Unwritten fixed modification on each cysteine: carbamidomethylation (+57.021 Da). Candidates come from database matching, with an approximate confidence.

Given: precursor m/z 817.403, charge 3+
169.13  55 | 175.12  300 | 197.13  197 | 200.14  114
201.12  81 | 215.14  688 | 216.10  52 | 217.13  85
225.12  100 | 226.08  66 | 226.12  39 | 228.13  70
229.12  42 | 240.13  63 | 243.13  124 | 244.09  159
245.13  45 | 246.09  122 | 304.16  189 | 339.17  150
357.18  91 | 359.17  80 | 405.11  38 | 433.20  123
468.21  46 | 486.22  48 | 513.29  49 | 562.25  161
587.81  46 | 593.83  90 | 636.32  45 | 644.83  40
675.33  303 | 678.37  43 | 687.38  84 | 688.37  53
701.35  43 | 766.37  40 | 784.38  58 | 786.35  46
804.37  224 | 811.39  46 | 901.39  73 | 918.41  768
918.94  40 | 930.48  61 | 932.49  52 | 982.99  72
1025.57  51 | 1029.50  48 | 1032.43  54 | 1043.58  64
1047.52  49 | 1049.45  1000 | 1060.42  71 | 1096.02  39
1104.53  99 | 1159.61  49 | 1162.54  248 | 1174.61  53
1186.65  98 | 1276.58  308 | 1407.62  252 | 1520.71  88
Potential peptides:
1. EINEKSTKIMNIMNELEEER (0.99)
PTMs: none
Calculated monoisotopic mass: 2449.1829 Da
Intensity explained: 85%
Cleavages seen: 17 of 19
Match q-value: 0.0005
Source protein: Non-muscle myosin II heavy chain (Q8SWQ7)
Residues: 1478-1497
Fragment assignments: y1 (175.12), int. IN-CO (200.14), a2 (215.14), int. NE-CO (216.10), int. IM-CO (217.13), b2-H2O (225.12), int. NE-H2O (226.08), int. IN (228.13), b2 (243.13), int. NE (244.09), int. IM (245.13), int. MN (246.09), y2 (304.16), b3-H2O (339.17), b3 (357.18), int. IMN (359.17), y3 (433.20), b4-H2O (468.21), b4 (486.22), b9-H2O++ (513.29), y4 (562.25), b10++ (587.81), b11-NH3++ (636.32), b11++ (644.83), y5 (675.33), b6 (701.35), b7-H2O (784.38), y6 (804.37), p-H2O+++ (811.39), y7-NH3 (901.39), y7 (918.41), y15++ (918.94), b8 (930.48), y16++ (982.99), b9-H2O (1025.57), y8-NH3 (1032.43), b9 (1043.58), y17++ (1047.52), y8 (1049.45), y18-NH3++ (1096.02), y18++ (1104.53), y9 (1162.54), b10 (1174.61), y10 (1276.58), y11 (1407.62), y12 (1520.71)

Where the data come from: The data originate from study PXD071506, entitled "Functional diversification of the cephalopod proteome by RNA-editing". Organisms in this study: Homo sapiens and Doryteuthis pealeii. The proteins underwent trypsin digestion. Fragmentation: HCD; instrument: Orbitrap Exploris 480.